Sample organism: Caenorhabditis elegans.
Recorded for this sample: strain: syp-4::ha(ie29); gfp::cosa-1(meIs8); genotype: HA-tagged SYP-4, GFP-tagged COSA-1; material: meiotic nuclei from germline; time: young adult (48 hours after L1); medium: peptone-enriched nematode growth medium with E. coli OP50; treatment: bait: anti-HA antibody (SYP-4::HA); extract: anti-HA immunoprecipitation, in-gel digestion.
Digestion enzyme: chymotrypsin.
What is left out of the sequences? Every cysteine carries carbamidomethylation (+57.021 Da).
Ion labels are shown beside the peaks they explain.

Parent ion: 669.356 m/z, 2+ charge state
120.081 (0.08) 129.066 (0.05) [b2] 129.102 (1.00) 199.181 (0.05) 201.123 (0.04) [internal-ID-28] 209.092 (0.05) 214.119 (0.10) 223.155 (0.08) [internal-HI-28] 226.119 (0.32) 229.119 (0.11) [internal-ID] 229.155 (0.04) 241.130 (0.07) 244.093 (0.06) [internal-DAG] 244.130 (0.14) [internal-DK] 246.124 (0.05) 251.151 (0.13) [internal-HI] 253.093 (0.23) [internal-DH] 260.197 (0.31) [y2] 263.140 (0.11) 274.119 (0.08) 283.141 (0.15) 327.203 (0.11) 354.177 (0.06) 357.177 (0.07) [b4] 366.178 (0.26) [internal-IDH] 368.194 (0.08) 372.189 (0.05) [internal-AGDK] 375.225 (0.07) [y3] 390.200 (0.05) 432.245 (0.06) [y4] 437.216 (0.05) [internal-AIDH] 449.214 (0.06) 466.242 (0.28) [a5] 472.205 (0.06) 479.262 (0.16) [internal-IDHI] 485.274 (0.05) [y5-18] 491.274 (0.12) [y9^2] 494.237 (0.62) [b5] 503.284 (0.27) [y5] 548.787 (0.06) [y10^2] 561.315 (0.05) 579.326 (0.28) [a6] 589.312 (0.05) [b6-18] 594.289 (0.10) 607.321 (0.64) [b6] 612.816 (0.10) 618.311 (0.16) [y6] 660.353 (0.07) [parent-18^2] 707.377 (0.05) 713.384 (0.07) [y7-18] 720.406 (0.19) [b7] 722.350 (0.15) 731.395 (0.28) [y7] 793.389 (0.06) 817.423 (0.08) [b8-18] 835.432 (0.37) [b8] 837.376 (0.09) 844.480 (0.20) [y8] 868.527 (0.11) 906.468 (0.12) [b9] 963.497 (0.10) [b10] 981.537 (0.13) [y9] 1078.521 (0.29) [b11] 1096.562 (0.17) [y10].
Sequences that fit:
#1 GAIDHILDAGDKL, probability 0.99
Modified residues: none; Intensity explained: 67%; Cleavages seen: 10 of 12; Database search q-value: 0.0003; Order not shown by the fragments: G1-A2, K12-L13